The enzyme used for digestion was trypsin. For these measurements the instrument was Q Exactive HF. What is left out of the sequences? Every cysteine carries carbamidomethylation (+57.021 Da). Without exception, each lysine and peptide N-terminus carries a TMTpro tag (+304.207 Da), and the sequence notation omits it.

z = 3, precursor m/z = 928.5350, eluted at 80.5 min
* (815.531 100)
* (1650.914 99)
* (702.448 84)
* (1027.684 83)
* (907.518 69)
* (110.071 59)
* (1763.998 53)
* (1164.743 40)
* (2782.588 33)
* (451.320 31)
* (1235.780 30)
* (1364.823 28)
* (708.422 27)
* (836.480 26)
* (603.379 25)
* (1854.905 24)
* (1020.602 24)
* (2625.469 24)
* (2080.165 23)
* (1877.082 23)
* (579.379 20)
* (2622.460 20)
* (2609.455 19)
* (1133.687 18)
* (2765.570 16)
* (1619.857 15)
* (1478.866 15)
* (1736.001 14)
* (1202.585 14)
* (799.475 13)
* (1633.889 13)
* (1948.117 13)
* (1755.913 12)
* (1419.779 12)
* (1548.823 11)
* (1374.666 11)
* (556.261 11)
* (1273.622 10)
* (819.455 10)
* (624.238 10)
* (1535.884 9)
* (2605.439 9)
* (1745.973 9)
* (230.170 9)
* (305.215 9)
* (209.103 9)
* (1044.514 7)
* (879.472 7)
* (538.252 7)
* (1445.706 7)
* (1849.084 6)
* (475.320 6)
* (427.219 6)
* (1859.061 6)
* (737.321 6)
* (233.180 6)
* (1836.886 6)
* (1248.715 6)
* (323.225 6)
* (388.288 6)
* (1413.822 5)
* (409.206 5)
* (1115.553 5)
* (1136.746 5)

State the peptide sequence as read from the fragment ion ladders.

With m/z 928.5350 and charge 3+, the precursor has a neutral mass of 2782.583 Da.

y ions read from the C-terminal end; the starting point is water plus a proton (19.018):
y1 451.320: +432.302 = K(+304.21)
y2 579.379: +128.059 = Q
y3 708.422: +129.043 = E
y4 836.480: +128.058 = Q
y5 907.518: +71.038 = A
y6 1020.602: +113.084 = L/I
y7 1133.687: +113.085 = L/I
y8 1248.715: +115.028 = D
y10 1419.779: +171.064 = a gap (could be G + N, in either order)
y11 1548.823: +129.044 = E
y12 1619.857: +71.034 = A
Whole peptide (MH+) minus the last y ion: 1163.73 = residues not identified by this step

In the b series, reading runs from the N-terminus and begins at a proton (1.007):
b2 475.320: +474.313 = a gap (could be A + V, or G + L/I, after taking off the terminal +304.21, in either order)
b(n) 603.379: +128.059 = a gap (could be Q, or A + G, in either order)
b(n) 702.448: +99.069 = V
b(n) 815.531: +113.083 = L/I
b(n) 1027.684: +212.153 = a gap (could be L/I + V, in either order)
b(n) 1164.743: +137.059 = H
b(n) 1235.780: +71.037 = A
b(n) 1364.823: +129.043 = E
b(n) 1478.866: +114.043 = N
b(n) 1535.884: +57.018 = G
b(n) 1650.914: +115.030 = D
b(n) 1763.998: +113.084 = L/I
b(n) 1877.082: +113.084 = L/I
b(n) 1948.117: +71.035 = A

These singly charged ions give only part of the sequence: [474.313][128.059]VL[212.153]HAENGDLLAQEQK. L is written for L/I.

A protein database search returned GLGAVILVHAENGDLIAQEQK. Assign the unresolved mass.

The gap of 474.313 is [TMTpro]-GL, calculated 474.313.
The gap of 128.059 is GA, calculated 128.059.
The gap of 212.153 is LV, calculated 212.152.
The peptide's calculated mass is 2782.584 Da.

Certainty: 99%
What each peak is:
b6	815.531
b14	1650.914
b5	702.448
b8	1027.684
y5	907.518
immonium H	110.071
b15	1763.998
b9	1164.743
y1	451.320
b10	1235.780
b11	1364.823
y3	708.422
y4	836.480
b4	603.379
y6	1020.602
b16	1877.082
y2	579.379
y7	1133.687
y12	1619.857
b12	1478.866
a15	1736.001
b14-NH3	1633.889
b17	1948.117
y10	1419.779
y11	1548.823
y4-NH3	819.455
b13	1535.884
b15-H2O	1745.973
intact tag	305.215
HA internal	209.103
a16	1849.084
b2	475.320
b16-H2O	1859.061
y8	1248.715
a9	1136.746